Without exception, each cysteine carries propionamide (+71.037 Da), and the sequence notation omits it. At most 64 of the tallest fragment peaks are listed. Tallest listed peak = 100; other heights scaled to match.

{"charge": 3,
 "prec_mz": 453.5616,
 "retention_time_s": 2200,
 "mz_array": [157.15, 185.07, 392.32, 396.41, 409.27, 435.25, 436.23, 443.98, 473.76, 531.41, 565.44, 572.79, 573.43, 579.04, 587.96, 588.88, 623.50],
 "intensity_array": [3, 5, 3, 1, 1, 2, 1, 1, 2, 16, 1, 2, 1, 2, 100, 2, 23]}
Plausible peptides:
1) LAIDEDHLYNR 99%
Molecular formula: C59H91N17O20
Cleavages seen: 3 of 10
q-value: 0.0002
Observed mass: 1357.663 Da
Residues whose order the peaks leave open: D4-R11
Peak assignments: 531.41 (y8²⁺), 587.96 (y9²⁺), 392.32 (y9³⁺), 623.50 (y10²⁺), 185.07 (b2), 435.25 (y3-NH3), 579.04 (y9-H2O²⁺)

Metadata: Sample details: run type: fraction series; organism: Methanosaeta and Candidatus Velamenicoccus archaeovorus (enrichment culture); material: cells; medium: methanogenic medium with limonene as carbon source; extract: 10 000 S pellet (10kS cells); fraction: gel slice 02. The proteins underwent trypsin digestion. MS2 spectra: CID, acquired on LTQ Orbitrap Velos. MS2 resolution: low (0.5 m/z tolerance).